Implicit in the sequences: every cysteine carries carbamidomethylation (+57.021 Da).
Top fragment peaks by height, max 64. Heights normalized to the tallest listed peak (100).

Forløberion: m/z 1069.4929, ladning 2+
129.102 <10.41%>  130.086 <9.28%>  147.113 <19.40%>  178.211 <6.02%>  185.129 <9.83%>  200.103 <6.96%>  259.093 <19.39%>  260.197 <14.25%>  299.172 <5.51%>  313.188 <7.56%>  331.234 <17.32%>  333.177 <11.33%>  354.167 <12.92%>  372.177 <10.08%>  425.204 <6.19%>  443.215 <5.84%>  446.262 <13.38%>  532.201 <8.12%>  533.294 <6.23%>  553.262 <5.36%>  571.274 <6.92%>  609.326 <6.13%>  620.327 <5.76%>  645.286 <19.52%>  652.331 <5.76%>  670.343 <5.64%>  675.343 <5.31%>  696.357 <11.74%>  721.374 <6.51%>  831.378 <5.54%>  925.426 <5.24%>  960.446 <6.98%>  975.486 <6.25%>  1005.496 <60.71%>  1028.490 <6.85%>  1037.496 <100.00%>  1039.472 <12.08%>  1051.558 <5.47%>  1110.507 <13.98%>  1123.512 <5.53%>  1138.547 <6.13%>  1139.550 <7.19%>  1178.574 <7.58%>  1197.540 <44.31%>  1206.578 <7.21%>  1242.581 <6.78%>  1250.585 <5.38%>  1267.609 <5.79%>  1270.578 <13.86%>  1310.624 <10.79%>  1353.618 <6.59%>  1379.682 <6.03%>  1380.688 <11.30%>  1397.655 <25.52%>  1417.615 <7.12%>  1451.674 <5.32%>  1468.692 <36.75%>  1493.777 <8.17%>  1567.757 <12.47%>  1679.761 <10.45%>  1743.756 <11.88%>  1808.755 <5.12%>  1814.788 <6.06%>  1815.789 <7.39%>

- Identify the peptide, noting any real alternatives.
  LALDM(+15.99)ERDYFM(+15.99)TSSDALK
Confidence: very high, 99%
Runners-up: none

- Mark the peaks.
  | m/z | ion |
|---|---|
| 129.102 | y1-H2O |
| 130.086 | y1-NH3 |
| 147.113 | y1 |
| 185.129 | b2 |
| 260.197 | y2 |
| 331.234 | y3 |
| 446.262 | y4 |
| 533.294 | y5 |
| 620.327 | y6 |
| 721.374 | y7 |
| 960.446 | b8 |
| 1037.496 | parent-CH4SO(2+) |
| 1123.512 | b9 |
| 1206.578 | b10-CH4SO |
| 1242.581 | a10 |
| 1270.578 | b10 |
| 1353.618 | b11-CH4SO |
| 1417.615 | b11 |
| 1743.756 | b15-CH4SO |
| 1814.788 | b16-CH4SO |
| 1815.789 | b16-CH4SO isotope |

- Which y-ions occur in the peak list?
  y1, y2, y3, y4, y5, y6 and y7.

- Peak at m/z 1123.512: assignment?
  m/z 1123.512, ion b9, the first 9 residues (LALDMERDY), charge 1+.